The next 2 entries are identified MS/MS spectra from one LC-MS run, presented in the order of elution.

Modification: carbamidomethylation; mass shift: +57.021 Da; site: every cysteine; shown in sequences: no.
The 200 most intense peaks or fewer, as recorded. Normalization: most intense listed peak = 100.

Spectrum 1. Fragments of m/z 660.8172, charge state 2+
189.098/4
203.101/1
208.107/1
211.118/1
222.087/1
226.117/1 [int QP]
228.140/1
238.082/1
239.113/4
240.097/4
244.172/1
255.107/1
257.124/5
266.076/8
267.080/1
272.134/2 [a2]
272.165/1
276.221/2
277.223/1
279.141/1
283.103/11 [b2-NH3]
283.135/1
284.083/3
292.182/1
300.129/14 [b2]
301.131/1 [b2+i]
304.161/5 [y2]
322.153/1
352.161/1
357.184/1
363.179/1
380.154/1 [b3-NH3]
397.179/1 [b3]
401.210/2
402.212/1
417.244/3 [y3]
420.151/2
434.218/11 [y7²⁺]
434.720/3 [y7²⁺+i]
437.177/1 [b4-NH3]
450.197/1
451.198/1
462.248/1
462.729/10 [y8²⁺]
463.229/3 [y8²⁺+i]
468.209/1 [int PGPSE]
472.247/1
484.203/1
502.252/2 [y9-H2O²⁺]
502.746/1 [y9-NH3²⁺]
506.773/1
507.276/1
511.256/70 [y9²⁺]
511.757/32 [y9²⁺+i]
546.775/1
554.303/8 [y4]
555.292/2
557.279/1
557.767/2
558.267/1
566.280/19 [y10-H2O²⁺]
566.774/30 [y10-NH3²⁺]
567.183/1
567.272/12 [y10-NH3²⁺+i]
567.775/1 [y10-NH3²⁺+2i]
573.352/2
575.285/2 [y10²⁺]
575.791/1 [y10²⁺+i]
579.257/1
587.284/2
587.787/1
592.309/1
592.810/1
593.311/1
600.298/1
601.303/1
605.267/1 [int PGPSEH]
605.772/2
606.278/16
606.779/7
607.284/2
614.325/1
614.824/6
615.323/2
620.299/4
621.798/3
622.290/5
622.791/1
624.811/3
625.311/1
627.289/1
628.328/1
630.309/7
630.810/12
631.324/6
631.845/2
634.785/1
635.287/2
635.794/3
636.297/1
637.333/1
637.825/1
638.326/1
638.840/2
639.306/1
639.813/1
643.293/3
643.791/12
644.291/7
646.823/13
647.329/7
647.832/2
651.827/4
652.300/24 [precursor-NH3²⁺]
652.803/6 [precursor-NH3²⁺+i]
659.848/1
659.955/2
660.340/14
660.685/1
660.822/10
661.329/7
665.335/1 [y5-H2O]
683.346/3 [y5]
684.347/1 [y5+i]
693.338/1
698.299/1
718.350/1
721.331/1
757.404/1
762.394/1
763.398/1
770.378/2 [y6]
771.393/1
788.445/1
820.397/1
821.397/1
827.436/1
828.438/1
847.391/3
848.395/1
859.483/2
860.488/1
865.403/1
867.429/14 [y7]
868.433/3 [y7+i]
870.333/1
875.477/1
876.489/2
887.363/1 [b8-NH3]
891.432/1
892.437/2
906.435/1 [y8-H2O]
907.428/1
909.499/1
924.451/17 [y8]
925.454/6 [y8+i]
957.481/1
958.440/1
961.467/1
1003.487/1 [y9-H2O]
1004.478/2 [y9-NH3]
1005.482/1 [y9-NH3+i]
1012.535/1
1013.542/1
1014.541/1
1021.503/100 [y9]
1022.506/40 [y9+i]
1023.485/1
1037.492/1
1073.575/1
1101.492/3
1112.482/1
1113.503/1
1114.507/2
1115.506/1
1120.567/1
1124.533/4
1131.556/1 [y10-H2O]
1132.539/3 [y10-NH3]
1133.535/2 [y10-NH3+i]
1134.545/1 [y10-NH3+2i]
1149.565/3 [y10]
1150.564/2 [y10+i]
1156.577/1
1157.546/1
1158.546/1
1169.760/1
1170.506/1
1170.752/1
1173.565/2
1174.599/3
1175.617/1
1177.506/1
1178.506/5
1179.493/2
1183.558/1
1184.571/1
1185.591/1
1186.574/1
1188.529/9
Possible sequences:
* (+43.01)-QQPGPSEHIER (confidence 99%)
Modifications: carbamylation on the N-terminus
Calculated mass: 1319.6218 Da
Cleavages seen: 9 of 10
Source protein: Vasodilator-stimulated phosphoprotein (VASP, P50552)
Precursor neutral mass: 1319.620 Da

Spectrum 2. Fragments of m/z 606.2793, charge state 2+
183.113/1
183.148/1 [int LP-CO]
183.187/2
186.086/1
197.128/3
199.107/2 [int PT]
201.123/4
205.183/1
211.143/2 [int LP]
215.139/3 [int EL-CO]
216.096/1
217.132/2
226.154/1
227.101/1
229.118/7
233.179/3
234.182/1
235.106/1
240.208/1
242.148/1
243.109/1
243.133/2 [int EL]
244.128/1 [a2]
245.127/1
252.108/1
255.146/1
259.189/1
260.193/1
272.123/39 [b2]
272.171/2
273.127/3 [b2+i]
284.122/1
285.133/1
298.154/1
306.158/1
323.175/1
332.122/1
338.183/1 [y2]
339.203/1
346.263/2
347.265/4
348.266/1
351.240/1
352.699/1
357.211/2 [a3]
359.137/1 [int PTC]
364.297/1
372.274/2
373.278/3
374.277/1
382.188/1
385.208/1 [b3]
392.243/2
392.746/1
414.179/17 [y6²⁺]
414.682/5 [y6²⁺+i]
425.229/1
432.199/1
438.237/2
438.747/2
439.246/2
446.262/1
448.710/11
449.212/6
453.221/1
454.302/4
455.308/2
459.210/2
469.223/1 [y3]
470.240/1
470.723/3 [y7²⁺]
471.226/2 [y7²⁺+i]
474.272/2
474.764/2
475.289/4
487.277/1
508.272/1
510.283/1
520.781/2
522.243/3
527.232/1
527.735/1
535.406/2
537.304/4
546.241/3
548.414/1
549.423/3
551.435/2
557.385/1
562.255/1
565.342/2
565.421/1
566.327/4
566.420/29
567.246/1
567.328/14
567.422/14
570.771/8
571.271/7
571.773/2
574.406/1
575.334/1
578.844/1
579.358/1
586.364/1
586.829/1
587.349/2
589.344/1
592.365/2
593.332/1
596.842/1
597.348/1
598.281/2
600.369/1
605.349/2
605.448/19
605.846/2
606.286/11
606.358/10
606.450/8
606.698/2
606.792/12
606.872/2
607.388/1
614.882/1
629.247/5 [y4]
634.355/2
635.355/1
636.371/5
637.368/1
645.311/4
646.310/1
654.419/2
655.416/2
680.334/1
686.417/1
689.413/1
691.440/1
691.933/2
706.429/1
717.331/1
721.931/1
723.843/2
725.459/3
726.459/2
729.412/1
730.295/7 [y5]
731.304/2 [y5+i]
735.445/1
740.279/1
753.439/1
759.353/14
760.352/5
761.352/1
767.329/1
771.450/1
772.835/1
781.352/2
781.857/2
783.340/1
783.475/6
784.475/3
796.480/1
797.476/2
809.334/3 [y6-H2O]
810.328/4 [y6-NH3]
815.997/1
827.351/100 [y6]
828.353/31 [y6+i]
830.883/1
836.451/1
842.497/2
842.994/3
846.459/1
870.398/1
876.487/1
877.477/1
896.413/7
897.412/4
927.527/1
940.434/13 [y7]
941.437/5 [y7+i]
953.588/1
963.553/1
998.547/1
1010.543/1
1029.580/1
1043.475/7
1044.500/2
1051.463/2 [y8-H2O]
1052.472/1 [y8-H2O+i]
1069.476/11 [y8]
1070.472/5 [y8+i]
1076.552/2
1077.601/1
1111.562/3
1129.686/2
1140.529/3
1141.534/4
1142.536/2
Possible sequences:
* (+43.01)-VELPTCMYR (confidence 99%)
Modifications: carbamylation on the N-terminus
Calculated mass: 1210.5475 Da
Cleavages seen: 7 of 8
Source protein: Aminoacyl tRNA synthase complex-interacting multifunctional protein 2 (AIMP2, Q13155)
Precursor neutral mass: 1210.544 Da

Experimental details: Taxon: Homo sapiens. Recorded for this sample: strain: BT-474; material: cultured breast cancer cells; extract: full proteome, hydrophilic strong anion exchange fractionation; fraction: 8. The proteins underwent trypsin digestion. Ions fragmented via HCD.